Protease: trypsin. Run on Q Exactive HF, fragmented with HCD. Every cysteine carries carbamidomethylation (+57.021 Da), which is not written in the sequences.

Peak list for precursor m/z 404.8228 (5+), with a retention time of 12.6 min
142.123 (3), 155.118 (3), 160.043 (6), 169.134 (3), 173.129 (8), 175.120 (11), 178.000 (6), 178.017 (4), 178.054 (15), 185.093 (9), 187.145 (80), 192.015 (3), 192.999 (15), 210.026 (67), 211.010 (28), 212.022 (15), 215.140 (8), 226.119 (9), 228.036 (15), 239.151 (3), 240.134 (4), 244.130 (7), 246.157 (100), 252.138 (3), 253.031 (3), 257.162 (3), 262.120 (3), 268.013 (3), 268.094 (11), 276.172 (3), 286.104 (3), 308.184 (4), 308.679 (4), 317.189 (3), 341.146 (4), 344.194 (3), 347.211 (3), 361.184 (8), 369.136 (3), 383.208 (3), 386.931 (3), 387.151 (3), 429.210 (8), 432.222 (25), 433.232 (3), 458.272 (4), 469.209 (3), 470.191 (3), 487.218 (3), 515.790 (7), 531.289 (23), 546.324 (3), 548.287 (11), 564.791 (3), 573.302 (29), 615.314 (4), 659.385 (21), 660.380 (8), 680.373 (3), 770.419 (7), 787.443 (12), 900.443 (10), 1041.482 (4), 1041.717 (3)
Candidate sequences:
  FKANSITIDDKQKVADAR - 0.99
Mods: none
Formula: C87H146N26O29
Precursor mass error: +1.3 ppm
Cleavages seen: 14 of 17
Observed mass: 2019.078 Da
Ion assignments: 246.157 (y_2), 573.302 (y_10^2+), 432.222 (y_4), 531.289 (y_5), 659.385 (y_6), 787.443 (y_7), 175.120 (y_1), 548.287 (b_5), 361.184 (y_3), 515.790 (y_9^2+), 770.419 (y_7-NH3), 458.272 (y_8^2+), 487.218 (int. DDKQ), 564.791 (y_10-NH3^2+), 680.373 (y_12^2+), 276.172 (b_2), 347.211 (b_3), 344.194 (y_9^3+)